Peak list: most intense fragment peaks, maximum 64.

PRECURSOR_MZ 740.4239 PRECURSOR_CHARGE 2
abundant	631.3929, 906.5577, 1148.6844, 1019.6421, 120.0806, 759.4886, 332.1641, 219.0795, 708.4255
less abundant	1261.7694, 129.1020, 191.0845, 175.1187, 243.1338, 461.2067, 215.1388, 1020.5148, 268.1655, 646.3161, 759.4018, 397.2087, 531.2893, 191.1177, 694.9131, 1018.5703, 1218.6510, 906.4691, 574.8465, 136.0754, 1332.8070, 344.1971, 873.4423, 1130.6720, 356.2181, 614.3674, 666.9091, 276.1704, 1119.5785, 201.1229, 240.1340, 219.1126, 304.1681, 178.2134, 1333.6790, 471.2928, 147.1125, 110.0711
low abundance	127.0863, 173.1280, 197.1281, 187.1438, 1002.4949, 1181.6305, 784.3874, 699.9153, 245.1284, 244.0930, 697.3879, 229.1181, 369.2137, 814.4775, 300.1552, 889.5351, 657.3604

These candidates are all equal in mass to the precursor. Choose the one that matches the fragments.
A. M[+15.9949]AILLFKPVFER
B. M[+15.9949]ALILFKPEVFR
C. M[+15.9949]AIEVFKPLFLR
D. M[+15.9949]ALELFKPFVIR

Choice D, M[+15.9949]ALELFKPFVIR. Totals of matched b and y ions: 10 for A, 9 for B, 11 for C and 13 for D.

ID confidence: almost certain, 99%
Peak identities: y5+ = 631.3929, y7+ = 906.5577, y9+ = 1148.6844, y8+ = 1019.6421, imm. F = 120.0806, y6+ = 759.4886, b3+ = 332.1641, b2+ = 219.0795, prec-CH4SO++ = 708.4255, y10+ = 1261.7694, a2+ = 191.0845, y1+ = 175.1187, int(LE) = 243.1338, b4+ = 461.2067, int(LE-CO) = 215.1388, b3-CH4SO+ = 268.1655, b4-CH4SO+ = 397.2087, y9++ = 574.8465, y11+ = 1332.8070, int(PFV) = 344.1971, y9-H2O+ = 1130.6720, int(LEL) = 356.2181, y5-NH3+ = 614.3674, y11++ = 666.9091, int(FK) = 276.1704, a3+ = 304.1681, int(PF) = 245.1284, y7-NH3+ = 889.5351, b6-CH4SO+ = 657.3604